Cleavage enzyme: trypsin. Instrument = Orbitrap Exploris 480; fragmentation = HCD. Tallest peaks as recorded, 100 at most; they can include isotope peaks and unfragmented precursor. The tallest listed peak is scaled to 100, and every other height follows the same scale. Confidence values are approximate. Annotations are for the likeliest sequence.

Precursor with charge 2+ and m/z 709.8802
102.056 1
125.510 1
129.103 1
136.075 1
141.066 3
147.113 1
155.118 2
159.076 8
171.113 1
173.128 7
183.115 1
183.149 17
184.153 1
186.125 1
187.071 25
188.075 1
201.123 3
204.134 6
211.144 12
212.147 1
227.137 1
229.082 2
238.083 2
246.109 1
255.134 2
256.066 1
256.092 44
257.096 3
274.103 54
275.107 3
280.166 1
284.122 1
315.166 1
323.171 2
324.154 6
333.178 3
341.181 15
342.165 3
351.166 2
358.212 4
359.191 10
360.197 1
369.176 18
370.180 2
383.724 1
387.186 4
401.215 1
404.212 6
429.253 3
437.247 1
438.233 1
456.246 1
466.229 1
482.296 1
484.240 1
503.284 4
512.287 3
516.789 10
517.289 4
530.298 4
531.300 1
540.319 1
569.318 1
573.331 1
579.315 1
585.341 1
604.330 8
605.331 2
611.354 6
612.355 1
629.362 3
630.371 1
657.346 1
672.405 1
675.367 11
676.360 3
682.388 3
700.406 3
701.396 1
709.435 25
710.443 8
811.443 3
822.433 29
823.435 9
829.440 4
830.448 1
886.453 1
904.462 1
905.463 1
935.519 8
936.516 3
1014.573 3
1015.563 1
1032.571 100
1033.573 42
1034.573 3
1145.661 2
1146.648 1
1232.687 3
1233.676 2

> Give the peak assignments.
y(1) = 147.113; y(2) = 204.134; y(3) = 333.178; y(4) = 404.212; y(5) = 503.284; y(6) = 604.330; y(7) = 675.367; y(8) = 822.433; y(9) = 935.519; y(10) = 1032.571; y(10)++ = 516.789; y(11) = 1145.661; y(11)++ = 573.331; y(12) = 1232.687; b(2) = 187.071; b(3) = 274.103; b(4) = 387.186; b(5) = 484.240; y(1)-H2O = 129.103; y(2)-H2O = 186.125; y(3)-H2O = 315.166; b(3)-H2O = 256.092; b(4)-H2O = 369.176; b(5)-H2O = 466.229; b(6)-H2O = 579.315; a(2) = 159.076; a(3) = 246.109; a(4) = 359.191; a(5) = 456.246; internal-VA = 171.113; internal-SL-CO = 173.128; internal-LP-CO = 183.149; internal-SL = 201.123; internal-LP = 211.144; internal-PIF = 358.212; internal-PIFA = 429.253; internal-PIFAT = 530.298; internal-PIFATV = 629.362; imm(E) = 102.056; internal-LP-CO isotope = 184.153; b(2) isotope = 188.075; internal-LP isotope = 212.147; b(3)-H2O isotope = 257.096; b(3) isotope = 275.107; a(4) isotope = 360.197; b(4)-H2O isotope = 370.180; y(10)++ isotope = 517.289; internal-PIFAT isotope = 531.300; y(6) isotope = 605.331; internal-PIFATV isotope = 630.371; y(8) isotope = 823.435; y(9) isotope = 936.516; y(10) isotope = 1033.573; y(10) 2nd isotope = 1034.573

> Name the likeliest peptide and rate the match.
- GESLPIFATVAEGK (firm, 99%)